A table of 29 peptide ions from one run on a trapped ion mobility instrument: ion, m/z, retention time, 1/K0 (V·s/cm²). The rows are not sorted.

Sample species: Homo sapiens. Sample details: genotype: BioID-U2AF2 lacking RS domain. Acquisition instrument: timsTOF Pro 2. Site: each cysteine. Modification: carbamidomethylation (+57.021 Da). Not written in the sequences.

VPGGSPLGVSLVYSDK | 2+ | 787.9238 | 72.4 min | 1.053
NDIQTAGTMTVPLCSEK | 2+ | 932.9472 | 61.5 min | 1.139
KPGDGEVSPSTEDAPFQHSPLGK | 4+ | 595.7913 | 53.8 min | 0.907
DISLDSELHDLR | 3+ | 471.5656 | 68.9 min | 0.814
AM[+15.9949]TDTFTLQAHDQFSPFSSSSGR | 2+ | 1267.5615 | 70.4 min | 1.307
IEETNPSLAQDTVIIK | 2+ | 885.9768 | 65.8 min | 1.125
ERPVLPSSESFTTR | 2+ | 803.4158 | 52.0 min | 1.070
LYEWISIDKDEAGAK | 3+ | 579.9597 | 66.2 min | 0.885
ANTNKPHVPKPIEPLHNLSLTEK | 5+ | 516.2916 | 52.4 min | 0.891
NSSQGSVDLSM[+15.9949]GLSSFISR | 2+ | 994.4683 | 80.4 min | 1.145
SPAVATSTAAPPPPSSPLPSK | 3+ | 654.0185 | 55.9 min | 0.969
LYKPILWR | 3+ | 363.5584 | 58.1 min | 0.747
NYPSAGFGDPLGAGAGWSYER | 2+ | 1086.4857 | 80.1 min | 1.203
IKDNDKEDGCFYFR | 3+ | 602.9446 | 43.4 min | 0.892
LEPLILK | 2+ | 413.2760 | 67.7 min | 0.799
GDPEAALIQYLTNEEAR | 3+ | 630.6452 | 93.2 min | 0.882
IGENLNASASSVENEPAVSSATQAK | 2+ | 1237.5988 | 58.7 min | 1.313
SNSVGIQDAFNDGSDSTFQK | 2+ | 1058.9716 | 64.2 min | 1.194
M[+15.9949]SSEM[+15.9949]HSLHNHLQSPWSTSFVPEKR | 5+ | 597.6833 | 51.3 min | 0.921
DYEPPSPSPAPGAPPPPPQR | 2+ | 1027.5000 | 54.9 min | 1.159
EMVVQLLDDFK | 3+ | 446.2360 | 58.5 min | 0.773
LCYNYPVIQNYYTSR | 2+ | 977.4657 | 72.6 min | 1.173
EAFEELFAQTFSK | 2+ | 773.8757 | 89.9 min | 1.041
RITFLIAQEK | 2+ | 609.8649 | 56.3 min | 0.965
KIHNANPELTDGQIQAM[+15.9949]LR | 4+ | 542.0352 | 49.7 min | 0.891
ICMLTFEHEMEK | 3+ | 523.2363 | 63.7 min | 0.846
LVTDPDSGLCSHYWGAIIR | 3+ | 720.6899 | 77.5 min | 0.962
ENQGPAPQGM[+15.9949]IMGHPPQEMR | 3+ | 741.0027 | 49.8 min | 0.984
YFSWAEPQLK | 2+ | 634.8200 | 70.3 min | 0.975